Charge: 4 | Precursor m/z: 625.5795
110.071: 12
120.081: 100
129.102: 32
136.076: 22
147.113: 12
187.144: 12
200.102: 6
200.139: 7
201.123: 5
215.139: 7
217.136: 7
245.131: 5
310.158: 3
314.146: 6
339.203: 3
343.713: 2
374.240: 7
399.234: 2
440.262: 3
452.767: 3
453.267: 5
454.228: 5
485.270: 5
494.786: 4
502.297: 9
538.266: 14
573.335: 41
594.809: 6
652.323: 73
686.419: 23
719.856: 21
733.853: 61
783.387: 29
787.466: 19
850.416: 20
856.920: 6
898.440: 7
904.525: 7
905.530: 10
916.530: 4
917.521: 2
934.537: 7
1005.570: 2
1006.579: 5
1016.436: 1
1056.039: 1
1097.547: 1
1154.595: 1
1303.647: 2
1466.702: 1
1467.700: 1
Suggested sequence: ADLEQRHPQLDYVFTLAQNLK
Confidence: very high
Modifications: none
Formula: C112H175N31O34
Calculated mass: 2498.2918 Da
Precursor error: -1.2 ppm
Intensity explained: 85%
Bonds covered: 12 of 20
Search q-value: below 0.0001
Taxon: Homo sapiens
Labelled peaks:
  147.113 y1
  374.240 y3
  502.297 y4
  573.335 y5
  686.419 y6
  343.713 y6^2
  787.466 y7
  934.537 y8
  850.416 b7
  538.266 b9^2
  594.809 b10^2
  1303.647 b11
  652.323 b11^2
  1466.702 b12
  733.853 b12^2
  783.387 b13^2
  856.920 b14^2
  129.102 y1-H2O
  485.270 y4-NH3
  916.530 y8-H2O
  898.440 b15-H2O^2
  187.144 TL-CO internal
  200.102 AQ internal
  215.139 TL internal
  314.146 AQN internal
  339.203 PQL internal
  454.228 PQLD internal
  110.071 imm(H)
  120.081 imm(F)
  136.076 imm(Y)
  1467.700 b12 M+1

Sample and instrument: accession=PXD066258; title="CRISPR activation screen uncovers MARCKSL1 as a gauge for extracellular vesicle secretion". The sample analysed here came from Homo sapiens. Enzymatic digestion was performed using trypsin. Tandem mass spectra were obtained by HCD.